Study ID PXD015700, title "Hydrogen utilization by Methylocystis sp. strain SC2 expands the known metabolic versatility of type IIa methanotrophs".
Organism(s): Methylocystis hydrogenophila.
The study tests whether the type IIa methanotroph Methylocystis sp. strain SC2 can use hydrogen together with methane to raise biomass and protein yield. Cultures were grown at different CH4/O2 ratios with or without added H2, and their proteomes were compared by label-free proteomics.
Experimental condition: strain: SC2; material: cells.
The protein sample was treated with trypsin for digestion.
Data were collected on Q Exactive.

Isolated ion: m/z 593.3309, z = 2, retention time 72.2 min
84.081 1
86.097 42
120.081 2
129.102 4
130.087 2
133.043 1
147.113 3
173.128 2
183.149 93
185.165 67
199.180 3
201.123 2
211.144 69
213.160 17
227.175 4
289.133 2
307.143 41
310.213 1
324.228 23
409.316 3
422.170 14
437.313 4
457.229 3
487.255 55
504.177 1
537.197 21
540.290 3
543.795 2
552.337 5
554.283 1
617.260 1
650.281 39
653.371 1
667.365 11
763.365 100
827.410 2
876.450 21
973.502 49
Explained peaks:
84.08 imm. K-17
86.10 imm. L/I
129.10 y1-18
130.09 y1-17
133.04 imm. C(cam)
147.11 y1
183.15 int. IP-28
185.17 a2
199.18 int. II-28
211.14 int. IP
213.16 b2
227.18 int. II
289.13 y2-18
307.14 y2
310.21 b3
324.23 int. IPI
422.17 y3
437.31 int. IPII
457.23 int. IIDD
487.26 y8^2
504.18 int. IDDC[Carbamidomethyl]
537.20 y4
543.80 y9^2
552.34 int. PIIID
650.28 y5
667.37 int. PIIIDD
763.37 y6
876.45 y7
973.50 y8
Likeliest peptide: VIPIIIDDC[Carbamidomethyl]K
Confidence: 99%
Not ruled out: -
PTMs: carbamidomethylation on C9
Chemical formula: C53H92N12O16S
Monoisotopic mass: 1184.6475 Da
Precursor error: -0.2 ppm
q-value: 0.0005
Protein: Probable acid stress chaperone HdeA (hdeA, A0ABX6EJ50)
Position in protein: 72-81
Observed mass: 1184.647 Da